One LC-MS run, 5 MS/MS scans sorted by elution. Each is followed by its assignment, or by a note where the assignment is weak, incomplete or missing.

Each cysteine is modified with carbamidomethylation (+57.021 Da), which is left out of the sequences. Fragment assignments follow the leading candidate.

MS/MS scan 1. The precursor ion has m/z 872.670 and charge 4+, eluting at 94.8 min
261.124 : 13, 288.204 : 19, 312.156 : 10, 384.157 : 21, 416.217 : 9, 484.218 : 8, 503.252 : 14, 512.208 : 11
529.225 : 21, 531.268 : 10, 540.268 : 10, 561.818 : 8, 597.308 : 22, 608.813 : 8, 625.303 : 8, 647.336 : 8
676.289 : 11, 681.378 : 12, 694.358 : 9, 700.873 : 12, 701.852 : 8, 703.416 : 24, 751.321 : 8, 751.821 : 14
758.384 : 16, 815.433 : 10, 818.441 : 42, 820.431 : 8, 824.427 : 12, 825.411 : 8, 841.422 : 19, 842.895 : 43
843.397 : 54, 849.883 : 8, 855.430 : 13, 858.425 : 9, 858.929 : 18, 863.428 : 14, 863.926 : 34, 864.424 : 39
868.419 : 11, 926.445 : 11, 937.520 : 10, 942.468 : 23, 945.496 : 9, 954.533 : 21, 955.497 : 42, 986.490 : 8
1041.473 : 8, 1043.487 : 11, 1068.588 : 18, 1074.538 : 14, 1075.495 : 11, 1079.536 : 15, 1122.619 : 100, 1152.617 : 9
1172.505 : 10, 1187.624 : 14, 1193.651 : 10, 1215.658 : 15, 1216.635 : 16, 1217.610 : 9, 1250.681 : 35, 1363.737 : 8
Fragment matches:
288.204 y2
694.358 y5
841.422 y6
942.468 y7
1079.536 y8
540.268 y8^2
758.384 y11^2
261.124 b2
503.252 b4
1043.487 b17^2
531.268 y8-H2O^2
868.419 precursor-NH3^4
Likeliest peptide: YPIEHGIVTNWDDM[+15.9949]ERIWHHTFYNELR 90%
Molecular formula: C159H223N43O45S | Share of listed intensity explained: 16% | Protein match: Actin-4 (S5MI94)

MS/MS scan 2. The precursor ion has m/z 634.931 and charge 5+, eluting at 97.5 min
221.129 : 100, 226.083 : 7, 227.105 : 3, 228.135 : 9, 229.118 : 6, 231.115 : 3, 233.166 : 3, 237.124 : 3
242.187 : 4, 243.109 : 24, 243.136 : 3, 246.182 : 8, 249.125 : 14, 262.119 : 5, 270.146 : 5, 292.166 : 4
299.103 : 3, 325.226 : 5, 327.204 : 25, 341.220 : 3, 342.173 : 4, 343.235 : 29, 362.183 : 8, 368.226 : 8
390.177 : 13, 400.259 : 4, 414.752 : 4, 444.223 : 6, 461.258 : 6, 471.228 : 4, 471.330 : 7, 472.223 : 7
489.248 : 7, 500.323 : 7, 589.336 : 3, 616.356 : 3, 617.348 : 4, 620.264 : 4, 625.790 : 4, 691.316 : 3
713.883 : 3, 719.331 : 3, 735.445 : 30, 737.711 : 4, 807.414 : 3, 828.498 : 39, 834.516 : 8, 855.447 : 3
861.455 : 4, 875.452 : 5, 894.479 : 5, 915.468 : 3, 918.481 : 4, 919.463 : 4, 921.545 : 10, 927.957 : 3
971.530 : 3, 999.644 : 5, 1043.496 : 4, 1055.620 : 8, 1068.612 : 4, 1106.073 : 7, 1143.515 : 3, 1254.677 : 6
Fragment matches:
246.182 y2
343.235 y3
471.330 y4
735.445 y6
368.226 y6^2
834.516 y7
921.545 y8
1068.612 y9
1254.677 y11
1106.073 y19^2
737.711 y19^3
249.125 b2
719.331 b6
325.226 y3-H2O
231.115 b2-H2O
1043.496 b18-NH3^2
221.129 a2
227.105 int PE
228.135 int QV
229.118 int VE
242.187 int IK
243.109 int NQ
243.136 int EI
262.119 int FN
292.166 int YK
390.177 int FNQ
489.248 int FNQV
Likeliest peptide: TFNQVEIKPEM[+15.9949]IGHYLGEFSVTYKPVK 90%
Molecular formula: C147H224N34O42S | Share of listed intensity explained: 60% | Protein match: 40S ribosomal protein S15 (S15, Q66SV9)

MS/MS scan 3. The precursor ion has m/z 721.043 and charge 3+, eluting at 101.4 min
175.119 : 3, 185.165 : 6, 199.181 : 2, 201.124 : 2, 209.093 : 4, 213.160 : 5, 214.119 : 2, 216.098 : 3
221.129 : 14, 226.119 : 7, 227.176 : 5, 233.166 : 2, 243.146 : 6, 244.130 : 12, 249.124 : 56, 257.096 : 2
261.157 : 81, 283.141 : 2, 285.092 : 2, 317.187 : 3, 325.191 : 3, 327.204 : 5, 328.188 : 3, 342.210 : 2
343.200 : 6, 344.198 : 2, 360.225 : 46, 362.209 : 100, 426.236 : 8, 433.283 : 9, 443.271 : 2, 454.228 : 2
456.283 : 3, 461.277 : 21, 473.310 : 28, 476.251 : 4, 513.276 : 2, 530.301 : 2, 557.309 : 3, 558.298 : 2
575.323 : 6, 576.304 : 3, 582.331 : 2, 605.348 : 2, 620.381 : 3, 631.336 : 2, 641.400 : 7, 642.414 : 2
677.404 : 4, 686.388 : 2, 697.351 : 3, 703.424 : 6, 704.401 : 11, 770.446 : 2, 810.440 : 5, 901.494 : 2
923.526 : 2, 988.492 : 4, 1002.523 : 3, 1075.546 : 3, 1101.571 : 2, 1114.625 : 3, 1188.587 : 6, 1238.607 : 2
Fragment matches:
641.400 y6
770.446 y7
901.494 y8
1075.546 y10
1238.607 y11
697.351 b6
810.440 b7
923.526 b8
201.124 a2
Likeliest peptide: DIKPENLLYSSMEPNAVLK 70%

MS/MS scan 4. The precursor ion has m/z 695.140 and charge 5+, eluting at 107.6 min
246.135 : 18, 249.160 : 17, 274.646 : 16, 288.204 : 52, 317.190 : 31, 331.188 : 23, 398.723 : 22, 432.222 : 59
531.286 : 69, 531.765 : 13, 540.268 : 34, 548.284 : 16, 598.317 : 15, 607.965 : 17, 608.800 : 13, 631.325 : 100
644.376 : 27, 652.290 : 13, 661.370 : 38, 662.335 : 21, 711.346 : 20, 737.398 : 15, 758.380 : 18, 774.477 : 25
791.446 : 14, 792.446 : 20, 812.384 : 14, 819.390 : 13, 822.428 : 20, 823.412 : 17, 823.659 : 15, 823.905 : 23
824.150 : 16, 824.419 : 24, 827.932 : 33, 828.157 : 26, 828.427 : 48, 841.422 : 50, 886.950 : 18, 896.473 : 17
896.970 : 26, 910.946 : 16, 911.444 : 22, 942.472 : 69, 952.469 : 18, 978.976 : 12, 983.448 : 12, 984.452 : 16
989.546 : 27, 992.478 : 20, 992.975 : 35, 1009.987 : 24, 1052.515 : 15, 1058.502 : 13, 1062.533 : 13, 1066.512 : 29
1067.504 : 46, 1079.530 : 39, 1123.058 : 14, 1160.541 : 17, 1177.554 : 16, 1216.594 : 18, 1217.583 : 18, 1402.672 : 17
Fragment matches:
288.204 y2
531.286 y4
841.422 y6
942.472 y7
1079.530 y8
540.268 y8^2
1216.594 y9
608.800 y9^2
1402.672 y10
758.380 y11^2
823.412 y6-H2O
Likeliest peptide: YPIEHGIVTNWDDMERIWHHTFYNELR 90%
Molecular formula: C159H223N43O44S | Share of listed intensity explained: 25% | Protein match: Actin-4 (S5MI94)

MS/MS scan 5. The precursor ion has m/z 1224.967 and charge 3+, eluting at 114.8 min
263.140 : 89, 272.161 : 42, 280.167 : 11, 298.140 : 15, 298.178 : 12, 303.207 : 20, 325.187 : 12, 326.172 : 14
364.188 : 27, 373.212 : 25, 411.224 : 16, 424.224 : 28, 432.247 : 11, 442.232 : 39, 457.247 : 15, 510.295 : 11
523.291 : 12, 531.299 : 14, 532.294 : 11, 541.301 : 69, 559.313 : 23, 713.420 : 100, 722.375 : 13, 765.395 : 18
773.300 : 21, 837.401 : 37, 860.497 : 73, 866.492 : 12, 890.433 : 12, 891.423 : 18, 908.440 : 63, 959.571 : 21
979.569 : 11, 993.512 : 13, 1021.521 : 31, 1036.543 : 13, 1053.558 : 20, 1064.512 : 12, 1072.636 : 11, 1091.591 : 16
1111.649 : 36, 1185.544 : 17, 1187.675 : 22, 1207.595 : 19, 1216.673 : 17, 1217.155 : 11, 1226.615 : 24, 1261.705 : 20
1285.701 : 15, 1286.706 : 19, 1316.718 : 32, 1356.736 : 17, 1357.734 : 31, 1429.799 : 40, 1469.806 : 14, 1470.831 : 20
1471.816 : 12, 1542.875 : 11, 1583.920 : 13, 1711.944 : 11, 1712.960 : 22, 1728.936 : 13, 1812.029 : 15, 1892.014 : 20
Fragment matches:
432.247 y4
765.395 y6
1091.591 y9
1261.705 y11
424.224 y7-NH3^2
1357.734 y12-NH3
Likeliest peptide: EGSVSIVGAVSPPGGDFSDPVTAATLGIVQVFWGLDK 25%

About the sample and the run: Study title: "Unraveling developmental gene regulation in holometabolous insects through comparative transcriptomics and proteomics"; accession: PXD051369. The sample is from Bombyx mori. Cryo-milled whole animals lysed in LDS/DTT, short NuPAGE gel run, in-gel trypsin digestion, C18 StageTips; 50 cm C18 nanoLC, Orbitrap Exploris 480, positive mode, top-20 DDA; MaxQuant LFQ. Experimental condition: material: whole animal; time: pupa, day 3 post-pupation; stage: pupa. The peptides result from digestion with trypsin. Fragmentation by HCD; spectra measured on Orbitrap Exploris 480.